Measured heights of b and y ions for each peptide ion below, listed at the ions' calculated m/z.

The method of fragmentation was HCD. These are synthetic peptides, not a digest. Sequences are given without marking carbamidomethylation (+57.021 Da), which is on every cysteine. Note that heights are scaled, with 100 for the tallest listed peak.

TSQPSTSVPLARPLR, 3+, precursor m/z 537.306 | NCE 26
175.119 3 y1
189.087 3 b2
317.146 2 b3
385.256 1 y3
411.769 2 y7++
461.303 1 y8++
504.819 5 y9++
555.343 3 y10++
598.859 9 y11++
647.385 100 y12++
711.415 4 y13++

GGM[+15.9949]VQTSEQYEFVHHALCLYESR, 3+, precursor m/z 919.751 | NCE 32
175.119 9 y1
262.086 100 b3
262.151 27 y2
361.154 14 b4
489.213 6 b5
554.257 8 y4
574.779 10 y9++
643.309 16 y10++
667.341 8 y5
692.843 4 y11++
766.377 13 y12++
827.372 19 y6
830.899 7 y13++
912.430 17 y14++
940.456 21 y7
976.460 9 y15++
1011.493 41 y8
1084.497 52 y17++
1135.021 84 y18++
1148.552 51 y9
1199.050 35 y19++
1248.584 25 y20++
1285.611 42 y10
1384.679 13 y11
1531.747 7 y12
1660.790 7 y13

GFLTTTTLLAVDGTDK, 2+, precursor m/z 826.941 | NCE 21
147.113 1 y1
205.097 13 b2
262.140 4 y2
318.181 21 b3
363.187 1 y3
419.229 22 b4
420.209 12 y4
520.277 8 b5
535.236 25 y5
567.306 1 y11++
621.324 10 b6
634.304 28 y6
668.354 6 y13++
705.341 61 y7
722.372 7 b7
724.896 15 y14++
818.425 100 y8
835.456 15 b8
931.509 35 y9
948.540 14 b9
1019.577 10 b10
1032.557 39 y10
1118.646 7 b11
1133.605 39 y11
1233.672 1 b12
1234.652 36 y12
1335.700 30 y13
1448.784 3 y14

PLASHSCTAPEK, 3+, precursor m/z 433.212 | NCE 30
147.113 67 y1
211.144 22 b2
253.640 19 b5++
276.155 11 y2
373.208 76 y3
427.695 10 b8++
444.245 15 y4
463.213 15 b9++
465.211 40 y8++
508.727 19 y9++
544.245 86 y10++
600.788 100 y11++
705.324 16 y6
792.356 41 y7
925.420 11 b9

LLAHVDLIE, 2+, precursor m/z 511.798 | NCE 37
148.060 71 y1
227.175 4 b2
261.145 8 y2
298.213 1 b3
325.187 5 b6++
381.729 1 b7++
435.271 23 b4
534.340 17 b5
649.367 100 b6
762.451 45 b7
796.420 1 y7
875.535 2 b8

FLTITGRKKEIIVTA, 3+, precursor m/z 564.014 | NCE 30
191.103 76 y2
261.160 40 b2
290.171 4 y3
362.207 12 b3
475.292 1 b4
523.329 2 b9++
576.339 1 b5
587.851 2 b10++
608.375 7 y11++
644.393 8 b11++
664.917 8 y12++
700.935 25 b12++
715.440 100 y13++
750.469 69 b13++
771.983 16 y14++
789.462 1 b7
800.993 20 b14++
1215.742 1 y11
1287.778 1 b11

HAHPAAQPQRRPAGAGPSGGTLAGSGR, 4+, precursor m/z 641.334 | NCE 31
209.103 58 b2
346.162 10 b3
357.178 1 b7++
376.194 7 y4
447.231 10 y5
535.282 1 b16+++
560.315 3 y6
567.633 1 b17+++
585.289 1 b6
596.644 1 b18+++
615.651 1 b19+++
617.330 1 y20+++
634.658 1 b20+++
668.340 3 b21+++
706.035 4 b22+++
707.374 3 y23+++
718.384 1 y8
729.714 3 b23+++
739.725 98 y24+++
775.406 1 y9
785.411 100 y25+++
809.090 30 y26+++
922.972 1 b19++